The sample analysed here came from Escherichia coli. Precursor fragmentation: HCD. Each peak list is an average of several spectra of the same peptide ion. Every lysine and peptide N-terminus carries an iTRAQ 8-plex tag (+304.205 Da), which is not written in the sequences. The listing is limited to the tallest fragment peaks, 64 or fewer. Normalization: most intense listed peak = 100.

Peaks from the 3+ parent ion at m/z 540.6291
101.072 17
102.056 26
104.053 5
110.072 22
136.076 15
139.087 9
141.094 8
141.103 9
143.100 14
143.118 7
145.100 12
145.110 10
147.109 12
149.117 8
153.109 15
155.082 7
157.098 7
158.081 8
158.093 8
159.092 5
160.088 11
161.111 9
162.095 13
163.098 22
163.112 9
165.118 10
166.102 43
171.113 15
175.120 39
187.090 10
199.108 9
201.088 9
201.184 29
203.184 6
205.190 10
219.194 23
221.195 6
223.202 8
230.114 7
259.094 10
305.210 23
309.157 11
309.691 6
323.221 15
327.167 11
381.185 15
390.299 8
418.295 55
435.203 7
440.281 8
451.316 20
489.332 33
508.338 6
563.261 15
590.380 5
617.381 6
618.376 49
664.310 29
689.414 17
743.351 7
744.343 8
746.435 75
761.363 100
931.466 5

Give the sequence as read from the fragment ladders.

Precursor record: m/z 540.6291 | charge 3+ | neutral mass 1618.865 Da.

y ladder as read from the C-terminus, with water plus a proton (19.018) as the base:
y1 175.120: +156.102 = R
y3 435.203: +260.083 = perhaps E + M (order unknown)
y4 563.261: +128.058 = Q
y5 664.310: +101.049 = T
y6 761.363: +97.053 = P
y8 931.466: +170.103 = perhaps A + V, or G + L/I (order unknown)
Delta (MH+ - last y): 688.41 = an open gap

b ladder (N-terminus first), start = proton (1.007):
b1 418.295: +417.288 = L/I with the terminal +304.21
b2 489.332: +71.037 = A
b3 618.376: +129.044 = E
b4 689.414: +71.038 = A
b5 746.435: +57.021 = G

From b 746.435, y 761.363 and the neutral mass: 113.08 = L/I

Putting the steps together: LAEAGLPTQ{260.083}R. This is not a full sequence. Mass does not tell L from I, so L stands for either.

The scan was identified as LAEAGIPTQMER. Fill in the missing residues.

260.083 = ME (calculated 260.083)
Total: 1618.866 Da calculated, 1618.865 Da from the precursor.

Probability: 99%
Assigned peaks: 175.12 = y1, 435.20 = y3, 563.26 = y4, 664.31 = y5, 761.36 = y6, 381.19 = y6++, 931.47 = y8, 418.30 = b1, 489.33 = b2, 618.38 = b3, 689.41 = b4, 746.44 = b5, 158.09 = y1-NH3, 743.35 = y6-H2O, 744.34 = y6-NH3, 390.30 = a1, 590.38 = a3, 143.12 = int. GI-CO, 171.11 = int. GI, 199.11 = int. PT, 201.09 = int. AE, 230.11 = int. TQ, 309.16 = int. PTQ-H2O, 327.17 = int. PTQ, 101.07 = Q immonium, 102.06 = E immonium, 104.05 = M immonium, 305.21 = intact tag